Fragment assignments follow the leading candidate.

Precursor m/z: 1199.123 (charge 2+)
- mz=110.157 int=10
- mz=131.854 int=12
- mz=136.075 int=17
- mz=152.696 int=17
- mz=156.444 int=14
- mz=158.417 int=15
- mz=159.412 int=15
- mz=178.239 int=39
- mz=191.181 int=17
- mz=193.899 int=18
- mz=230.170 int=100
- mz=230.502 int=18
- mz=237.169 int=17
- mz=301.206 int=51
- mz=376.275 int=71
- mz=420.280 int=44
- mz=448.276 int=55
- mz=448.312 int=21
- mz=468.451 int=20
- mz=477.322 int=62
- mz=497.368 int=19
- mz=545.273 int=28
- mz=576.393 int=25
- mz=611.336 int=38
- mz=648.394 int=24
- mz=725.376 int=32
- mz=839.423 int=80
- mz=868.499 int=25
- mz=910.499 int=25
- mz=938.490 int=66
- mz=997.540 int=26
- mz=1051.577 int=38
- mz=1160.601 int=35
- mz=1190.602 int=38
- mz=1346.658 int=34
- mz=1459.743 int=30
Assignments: {"y1 +K(+229.16)": 376.28, "y2 +T": 477.32, "y3 +V": 576.39, "y5 +EY": 868.50, "y6 +E": 997.54, "y7 +Y": 1160.60, "y9 +GE": 1346.66, "y10 +L": 1459.74, "b1 +(+229.16)-A": 301.21, "b2 +F": 448.28, "b3 +Y": 611.34, "b4 +N": 725.38, "b5 +N": 839.42, "b6 +V": 938.49, "b7 +L": 1051.58, "a2": 420.28, "a6": 910.50, "precursor-NH3++": 1190.60, "immonium Y": 136.08, "whole tag": 230.17}
Shortlist: {"(+229.16)-AFYNNVLGEYEEYVTK(+229.16)": "99%"}
Modified residues: a TMT 6/10/11-plex tag on the N-terminus and a TMT 6/10/11-plex tag on K16 | Bond coverage: 13 of 15 | Protein match: Ornithine aminotransferase (OAT, A0ABI7WPD1) | Protein positions: 114-129 | Taxon: Felis catus | Observed mass: 2396.231 Da

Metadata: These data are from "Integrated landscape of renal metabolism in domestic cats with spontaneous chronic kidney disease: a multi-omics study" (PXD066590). The sample comes from Felis catus. Experimental condition: material: kidney cortex. Peptides were generated by digestion with trypsin. The experiment used Orbitrap Fusion Lumos as its mass spectrometer.